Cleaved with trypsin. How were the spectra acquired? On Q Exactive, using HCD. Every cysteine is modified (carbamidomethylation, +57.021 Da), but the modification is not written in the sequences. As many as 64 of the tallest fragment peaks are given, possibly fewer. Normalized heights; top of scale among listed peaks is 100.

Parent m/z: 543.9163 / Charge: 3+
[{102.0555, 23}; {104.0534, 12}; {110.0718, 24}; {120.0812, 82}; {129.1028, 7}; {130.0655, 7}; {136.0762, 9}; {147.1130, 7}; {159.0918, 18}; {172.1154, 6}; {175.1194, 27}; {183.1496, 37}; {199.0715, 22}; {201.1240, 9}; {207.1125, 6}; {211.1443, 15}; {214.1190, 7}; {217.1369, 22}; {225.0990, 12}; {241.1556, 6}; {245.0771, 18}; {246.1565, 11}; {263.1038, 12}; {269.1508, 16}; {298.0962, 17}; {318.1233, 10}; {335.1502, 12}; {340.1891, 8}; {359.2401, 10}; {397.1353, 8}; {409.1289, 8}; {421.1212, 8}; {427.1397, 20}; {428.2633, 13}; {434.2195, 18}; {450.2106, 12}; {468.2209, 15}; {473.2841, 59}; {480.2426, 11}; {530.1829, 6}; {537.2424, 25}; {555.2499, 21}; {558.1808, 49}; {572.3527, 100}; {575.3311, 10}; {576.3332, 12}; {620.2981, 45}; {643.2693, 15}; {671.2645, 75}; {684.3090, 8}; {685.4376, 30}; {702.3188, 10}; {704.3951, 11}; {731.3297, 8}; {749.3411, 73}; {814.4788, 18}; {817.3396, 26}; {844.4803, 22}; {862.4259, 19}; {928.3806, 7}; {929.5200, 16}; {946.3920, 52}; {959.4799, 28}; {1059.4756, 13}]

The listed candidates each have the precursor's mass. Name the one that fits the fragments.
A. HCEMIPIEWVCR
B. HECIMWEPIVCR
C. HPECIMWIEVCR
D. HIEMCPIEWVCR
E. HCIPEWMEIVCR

A: HCEMIPIEWVCR.

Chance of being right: 0.99
Peak assignments:
immonium E	102.06
immonium M	104.05
immonium H	110.07
immonium W	159.09
y1	175.12
b2	298.10
y2-NH3	318.12
y2	335.15
int. PIE	340.19
b3-H2O	409.13
int. CEM	421.12
b3	427.14
y3	434.22
y7^2+	480.24
a4	530.18
b4	558.18
y4	620.30
a5	643.27
b5	671.26
y5-H2O	731.33
y5	749.34
y6	862.43
y7	959.48